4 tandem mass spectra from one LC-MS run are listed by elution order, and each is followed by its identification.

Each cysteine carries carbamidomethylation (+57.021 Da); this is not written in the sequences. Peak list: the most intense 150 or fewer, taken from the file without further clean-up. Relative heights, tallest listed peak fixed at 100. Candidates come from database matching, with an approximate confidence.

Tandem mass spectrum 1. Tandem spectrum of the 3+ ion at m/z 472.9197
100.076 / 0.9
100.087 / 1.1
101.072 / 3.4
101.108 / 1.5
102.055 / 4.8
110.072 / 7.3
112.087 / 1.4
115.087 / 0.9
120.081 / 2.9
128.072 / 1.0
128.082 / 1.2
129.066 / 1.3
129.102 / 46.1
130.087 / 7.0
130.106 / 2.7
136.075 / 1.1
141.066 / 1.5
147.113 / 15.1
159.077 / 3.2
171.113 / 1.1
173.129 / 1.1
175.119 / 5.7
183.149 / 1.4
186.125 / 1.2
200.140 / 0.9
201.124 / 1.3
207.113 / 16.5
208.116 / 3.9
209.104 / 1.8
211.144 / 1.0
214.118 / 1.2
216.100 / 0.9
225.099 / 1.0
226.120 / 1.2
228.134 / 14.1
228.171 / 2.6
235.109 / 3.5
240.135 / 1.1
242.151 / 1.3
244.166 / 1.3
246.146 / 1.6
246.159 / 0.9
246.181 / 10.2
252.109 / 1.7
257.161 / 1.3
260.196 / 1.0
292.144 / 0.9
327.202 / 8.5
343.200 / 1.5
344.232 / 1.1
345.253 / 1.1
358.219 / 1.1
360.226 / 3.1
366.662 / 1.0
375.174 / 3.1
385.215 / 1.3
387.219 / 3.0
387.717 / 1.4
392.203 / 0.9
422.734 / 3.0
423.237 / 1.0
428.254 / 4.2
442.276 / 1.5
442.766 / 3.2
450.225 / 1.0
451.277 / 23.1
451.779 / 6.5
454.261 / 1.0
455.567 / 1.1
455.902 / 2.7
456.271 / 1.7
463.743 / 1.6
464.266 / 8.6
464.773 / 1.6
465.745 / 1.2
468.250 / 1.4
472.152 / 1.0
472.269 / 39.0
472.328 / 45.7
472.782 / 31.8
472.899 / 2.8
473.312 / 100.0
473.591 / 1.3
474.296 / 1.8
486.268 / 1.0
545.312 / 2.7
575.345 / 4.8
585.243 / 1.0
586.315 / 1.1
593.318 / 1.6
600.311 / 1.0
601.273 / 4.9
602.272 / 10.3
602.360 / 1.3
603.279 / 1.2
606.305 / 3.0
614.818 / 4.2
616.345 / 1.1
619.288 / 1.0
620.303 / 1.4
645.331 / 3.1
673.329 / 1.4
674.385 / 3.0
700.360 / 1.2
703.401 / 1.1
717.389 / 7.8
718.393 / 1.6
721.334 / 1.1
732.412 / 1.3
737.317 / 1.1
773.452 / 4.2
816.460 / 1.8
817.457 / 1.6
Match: KQQTNNQTEVVK (prob. 99%)
Share of listed intensity explained: 20%
Species: Homo sapiens
Observed mass: 1415.737 Da
Fragment assignments: 147.11 [y1]; 246.18 [y2]; 345.25 [y3]; 173.13 [y3^2]; 575.35 [y5]; 703.40 [y6]; 257.16 [b2]; 385.22 [b3]; 486.27 [b4]; 600.31 [b5]; 129.10 [y1-H2O]; 130.09 [y1-NH3]; 228.17 [y2-H2O]; 343.20 [y6-H2O^2]; 240.14 [b2-NH3]; 120.08 [b2-H2O^2]; 468.25 [b4-H2O]; 292.14 [b5-NH3^2]; 101.11 [a1]; 101.07 [imm. Q]; 102.06 [imm. E]; 130.11 [y1-H2O M+1]

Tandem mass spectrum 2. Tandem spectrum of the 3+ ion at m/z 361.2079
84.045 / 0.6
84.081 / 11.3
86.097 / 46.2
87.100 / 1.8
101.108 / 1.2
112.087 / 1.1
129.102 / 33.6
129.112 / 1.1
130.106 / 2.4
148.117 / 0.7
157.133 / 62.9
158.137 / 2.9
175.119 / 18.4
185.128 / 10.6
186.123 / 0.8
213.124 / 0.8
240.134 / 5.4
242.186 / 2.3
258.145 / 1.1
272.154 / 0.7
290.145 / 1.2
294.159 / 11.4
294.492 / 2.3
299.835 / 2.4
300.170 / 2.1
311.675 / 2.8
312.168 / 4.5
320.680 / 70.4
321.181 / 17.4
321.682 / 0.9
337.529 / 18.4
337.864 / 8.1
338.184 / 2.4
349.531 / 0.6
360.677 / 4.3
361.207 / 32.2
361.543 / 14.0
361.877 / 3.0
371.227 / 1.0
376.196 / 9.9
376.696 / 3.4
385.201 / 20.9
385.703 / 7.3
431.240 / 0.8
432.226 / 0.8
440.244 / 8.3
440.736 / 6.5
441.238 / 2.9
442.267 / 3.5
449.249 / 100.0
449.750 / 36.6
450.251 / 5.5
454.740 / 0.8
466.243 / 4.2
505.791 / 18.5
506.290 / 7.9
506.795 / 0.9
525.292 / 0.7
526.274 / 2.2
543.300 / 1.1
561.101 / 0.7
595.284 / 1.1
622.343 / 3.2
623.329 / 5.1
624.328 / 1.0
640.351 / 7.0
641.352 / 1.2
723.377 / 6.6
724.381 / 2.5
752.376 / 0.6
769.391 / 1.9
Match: ALKEPPRDR (prob. 99%)
Share of listed intensity explained: 89%
Species: Homo sapiens
Observed mass: 1080.602 Da
Fragment assignments: 175.12 [y1]; 290.15 [y2]; 543.30 [y4]; 272.15 [y4^2]; 640.35 [y5]; 320.68 [y5^2]; 769.39 [y6]; 385.20 [y6^2]; 449.25 [y7^2]; 299.84 [y7^3]; 505.79 [y8^2]; 337.53 [y8^3]; 185.13 [b2]; 442.27 [b4]; 525.29 [y4-H2O]; 526.27 [y4-NH3]; 622.34 [y5-H2O]; 623.33 [y5-NH3]; 311.68 [y5-H2O^2]; 312.17 [y5-NH3^2]; 376.20 [y6-H2O^2]; 440.24 [y7-H2O^2]; 440.74 [y7-NH3^2]; 213.12 [b4-NH3^2]; 157.13 [a2]; 361.21 [precursor^3]; 240.13 [KE-H2O internal]; 242.19 [LK internal]; 258.15 [KE internal]; 371.23 [LKE internal]; 466.24 [PPRD internal]; 84.05 [imm. E-H2O]; 84.08 [imm. K-NH3]; 86.10 [imm. L/I]; 101.11 [imm. K]; 112.09 [imm. R-NH3]; 129.11 [imm. R]; 87.10 [imm. L/I M+1]; 158.14 [a2 M+1]; 300.17 [y7^3 M+1]; 321.18 [y5^2 M+1]; 321.68 [y5^2 M+2]; 337.86 [y8^3 M+1]; 361.54 [precursor^3 M+1]; 361.88 [precursor^3 M+2]; 376.70 [y6-H2O^2 M+1]; 385.70 [y6^2 M+1]; 441.24 [y7-NH3^2 M+1]; 449.75 [y7^2 M+1]; 450.25 [y7^2 M+2]; 506.29 [y8^2 M+1]; 506.80 [y8^2 M+2]; 624.33 [y5-NH3 M+1]; 641.35 [y5 M+1]

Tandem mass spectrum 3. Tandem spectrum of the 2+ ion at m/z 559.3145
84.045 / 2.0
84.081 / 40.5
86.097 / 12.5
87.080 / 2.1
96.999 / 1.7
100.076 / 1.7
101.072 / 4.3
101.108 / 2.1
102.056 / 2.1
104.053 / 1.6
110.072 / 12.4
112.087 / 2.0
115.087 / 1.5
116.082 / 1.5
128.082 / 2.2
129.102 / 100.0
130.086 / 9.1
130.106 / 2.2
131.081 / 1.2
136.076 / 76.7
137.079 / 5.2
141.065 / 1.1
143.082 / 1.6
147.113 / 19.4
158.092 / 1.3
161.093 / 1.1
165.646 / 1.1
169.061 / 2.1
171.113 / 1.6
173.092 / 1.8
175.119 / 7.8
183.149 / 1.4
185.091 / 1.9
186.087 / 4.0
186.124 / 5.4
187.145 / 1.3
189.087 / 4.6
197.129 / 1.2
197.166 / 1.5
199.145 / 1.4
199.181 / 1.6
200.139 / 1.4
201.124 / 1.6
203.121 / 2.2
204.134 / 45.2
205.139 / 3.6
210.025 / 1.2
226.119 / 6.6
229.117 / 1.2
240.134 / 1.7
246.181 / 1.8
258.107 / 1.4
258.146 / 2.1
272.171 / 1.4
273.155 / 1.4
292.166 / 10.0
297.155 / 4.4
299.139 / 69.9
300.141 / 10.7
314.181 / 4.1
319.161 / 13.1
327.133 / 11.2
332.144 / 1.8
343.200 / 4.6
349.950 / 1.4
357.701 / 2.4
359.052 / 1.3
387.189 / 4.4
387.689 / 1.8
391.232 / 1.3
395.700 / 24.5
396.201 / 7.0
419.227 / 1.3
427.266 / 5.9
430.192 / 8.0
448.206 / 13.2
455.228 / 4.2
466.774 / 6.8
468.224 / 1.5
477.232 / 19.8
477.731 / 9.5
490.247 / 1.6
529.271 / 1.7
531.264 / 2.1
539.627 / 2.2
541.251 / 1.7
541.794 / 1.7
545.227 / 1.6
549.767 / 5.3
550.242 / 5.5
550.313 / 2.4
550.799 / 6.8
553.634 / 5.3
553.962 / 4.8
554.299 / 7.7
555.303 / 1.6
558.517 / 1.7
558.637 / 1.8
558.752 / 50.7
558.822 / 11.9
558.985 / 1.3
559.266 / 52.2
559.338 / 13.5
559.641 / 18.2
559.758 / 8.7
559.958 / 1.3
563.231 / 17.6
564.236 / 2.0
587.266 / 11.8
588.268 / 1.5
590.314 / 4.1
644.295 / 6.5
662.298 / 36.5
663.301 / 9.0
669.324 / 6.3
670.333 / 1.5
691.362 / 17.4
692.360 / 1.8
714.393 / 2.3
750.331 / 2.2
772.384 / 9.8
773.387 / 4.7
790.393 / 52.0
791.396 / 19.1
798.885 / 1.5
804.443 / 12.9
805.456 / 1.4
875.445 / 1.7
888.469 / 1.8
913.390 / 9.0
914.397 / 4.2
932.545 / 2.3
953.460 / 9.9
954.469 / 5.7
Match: ANKITITNDK (prob. 99%)
Share of listed intensity explained: 25%
Observed mass: 1116.614 Da
Fragment assignments: 147.11 [y1]; 477.23 [y4]; 590.31 [y5]; 691.36 [y6]; 804.44 [y7]; 932.55 [y8]; 466.77 [y8^2]; 186.09 [b2]; 314.18 [b3]; 427.27 [b4]; 129.10 [y1-H2O]; 130.09 [y1-NH3]; 169.06 [b2-NH3]; 297.16 [b3-NH3]; 158.09 [a2]; 550.31 [precursor-H2O^2]; 550.80 [precursor-NH3^2]; 84.08 [imm. K-NH3]; 86.10 [imm. L/I]; 101.11 [imm. K]; 130.11 [y1-H2O M+1]; 692.36 [y6 M+1]

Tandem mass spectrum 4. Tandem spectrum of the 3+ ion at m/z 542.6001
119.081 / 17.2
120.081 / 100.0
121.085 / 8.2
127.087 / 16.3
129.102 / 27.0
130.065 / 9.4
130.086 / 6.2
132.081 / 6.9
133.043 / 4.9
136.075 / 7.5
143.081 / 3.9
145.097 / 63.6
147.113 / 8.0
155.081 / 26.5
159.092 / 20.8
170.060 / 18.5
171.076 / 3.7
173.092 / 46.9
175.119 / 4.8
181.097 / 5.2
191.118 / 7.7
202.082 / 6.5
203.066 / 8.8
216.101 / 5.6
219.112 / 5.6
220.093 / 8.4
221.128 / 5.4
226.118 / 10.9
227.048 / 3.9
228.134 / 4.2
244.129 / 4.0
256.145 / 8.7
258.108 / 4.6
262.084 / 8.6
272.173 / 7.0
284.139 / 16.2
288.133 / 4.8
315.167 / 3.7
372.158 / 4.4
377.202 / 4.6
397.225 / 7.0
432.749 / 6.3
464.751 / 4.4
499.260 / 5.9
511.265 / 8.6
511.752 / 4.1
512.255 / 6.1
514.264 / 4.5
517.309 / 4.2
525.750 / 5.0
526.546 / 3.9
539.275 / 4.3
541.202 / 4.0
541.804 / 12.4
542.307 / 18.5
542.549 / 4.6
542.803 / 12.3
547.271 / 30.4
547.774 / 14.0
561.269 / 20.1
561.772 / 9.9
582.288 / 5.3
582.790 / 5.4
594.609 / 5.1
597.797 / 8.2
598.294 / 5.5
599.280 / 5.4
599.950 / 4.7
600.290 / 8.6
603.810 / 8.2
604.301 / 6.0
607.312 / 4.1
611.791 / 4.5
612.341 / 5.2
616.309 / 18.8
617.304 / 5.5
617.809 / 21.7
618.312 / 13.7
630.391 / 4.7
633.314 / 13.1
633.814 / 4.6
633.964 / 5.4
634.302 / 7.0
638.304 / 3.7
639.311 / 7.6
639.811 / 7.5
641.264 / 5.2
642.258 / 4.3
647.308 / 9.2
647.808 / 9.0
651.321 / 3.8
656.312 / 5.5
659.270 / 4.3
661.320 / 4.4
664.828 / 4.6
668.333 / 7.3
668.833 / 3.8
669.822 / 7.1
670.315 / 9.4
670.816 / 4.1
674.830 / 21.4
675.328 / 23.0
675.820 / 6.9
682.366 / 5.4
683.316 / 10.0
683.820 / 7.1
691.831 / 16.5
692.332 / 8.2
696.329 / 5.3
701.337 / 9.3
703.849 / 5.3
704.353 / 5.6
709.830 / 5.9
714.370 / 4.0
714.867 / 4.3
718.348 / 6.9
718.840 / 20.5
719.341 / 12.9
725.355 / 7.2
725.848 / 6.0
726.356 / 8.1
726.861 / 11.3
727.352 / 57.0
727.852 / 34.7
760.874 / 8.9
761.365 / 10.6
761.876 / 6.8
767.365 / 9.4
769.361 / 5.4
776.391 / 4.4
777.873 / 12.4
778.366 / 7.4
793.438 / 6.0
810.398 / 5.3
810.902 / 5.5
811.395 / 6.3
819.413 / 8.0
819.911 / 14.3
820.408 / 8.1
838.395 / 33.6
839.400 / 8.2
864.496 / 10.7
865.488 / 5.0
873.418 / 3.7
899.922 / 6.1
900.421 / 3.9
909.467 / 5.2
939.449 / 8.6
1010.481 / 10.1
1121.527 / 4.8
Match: ATAAECLRHPWLNS (prob. 99%)
Share of listed intensity explained: 33%
Species: Homo sapiens
Observed mass: 1624.778 Da
Fragment assignments: 220.09 [y2]; 616.31 [y5]; 909.47 [y7]; 656.31 [y10^2]; 691.83 [y11^2]; 727.35 [y12^2]; 777.87 [y13^2]; 173.09 [b2]; 244.13 [b3]; 315.17 [b4]; 873.42 [b8]; 1010.48 [b9]; 647.31 [b11^2]; 703.85 [b12^2]; 760.87 [b13^2]; 202.08 [y2-H2O]; 203.07 [y2-NH3]; 599.28 [y5-NH3]; 582.79 [y9-H2O^2]; 683.32 [y11-NH3^2]; 718.35 [y12-H2O^2]; 718.84 [y12-NH3^2]; 769.36 [y13-NH3^2]; 155.08 [b2-H2O]; 226.12 [b3-H2O]; 638.30 [b11-H2O^2]; 145.10 [a2]; 397.23 [PWL internal]; 511.27 [PWLN internal]; 133.04 [imm. C(cam)]; 159.09 [imm. W]; 647.81 [b11^2 M+1]; 683.82 [y11-NH3^2 M+1]; 692.33 [y11^2 M+1]; 704.35 [b12^2 M+1]; 719.34 [y12-NH3^2 M+1]; 727.85 [y12^2 M+1]

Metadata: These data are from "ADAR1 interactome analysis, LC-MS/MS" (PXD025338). Sampled organism(s): Homo sapiens. Recorded for this sample: strain: HEK-293T; material: cells. Proteolysis was carried out with trypsin. Fragmentation by HCD; spectra measured on Q Exactive.